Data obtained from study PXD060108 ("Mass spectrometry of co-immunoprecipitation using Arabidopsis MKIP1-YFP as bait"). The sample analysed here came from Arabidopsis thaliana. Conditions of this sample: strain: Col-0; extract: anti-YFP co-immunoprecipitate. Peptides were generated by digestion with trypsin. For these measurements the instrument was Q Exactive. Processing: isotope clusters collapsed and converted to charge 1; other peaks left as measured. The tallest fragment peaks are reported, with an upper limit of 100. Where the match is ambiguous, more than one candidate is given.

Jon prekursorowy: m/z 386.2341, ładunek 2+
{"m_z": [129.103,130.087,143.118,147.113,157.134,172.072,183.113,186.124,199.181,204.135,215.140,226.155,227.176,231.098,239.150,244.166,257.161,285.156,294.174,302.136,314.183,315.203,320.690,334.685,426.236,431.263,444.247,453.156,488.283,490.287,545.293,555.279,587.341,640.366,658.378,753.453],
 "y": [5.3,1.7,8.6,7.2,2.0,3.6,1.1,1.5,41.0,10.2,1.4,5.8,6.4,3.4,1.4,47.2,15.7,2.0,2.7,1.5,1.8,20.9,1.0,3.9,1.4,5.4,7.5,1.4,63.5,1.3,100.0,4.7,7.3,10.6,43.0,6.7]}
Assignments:
* 147.113 = y1 +K
* 244.166 = y2 +P
* 315.203 = y3 +A
* 444.247 = y4 +E
* 545.293 = y5 +T
* 658.378 = y6 +L
* 227.176 = b2 +LL
* 129.103 = y1-H2O
* 130.087 = y1-NH3
* 226.155 = y2-H2O
* 426.236 = y4-H2O
* 640.366 = y6-H2O
* 320.690 = y6-H2O++
* 199.181 = a2
* 215.140 = internal LT
* 231.098 = internal TE
* 302.136 = internal TEA
Candidate: LLTEAPK (99%)
Modifications: none
Formula: C35H62N8O11
Calculated mass: 770.4538 Da
Precursor mass error: -0.2 ppm
Explained intensity: 68%
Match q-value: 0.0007
Stretches of unproven order: none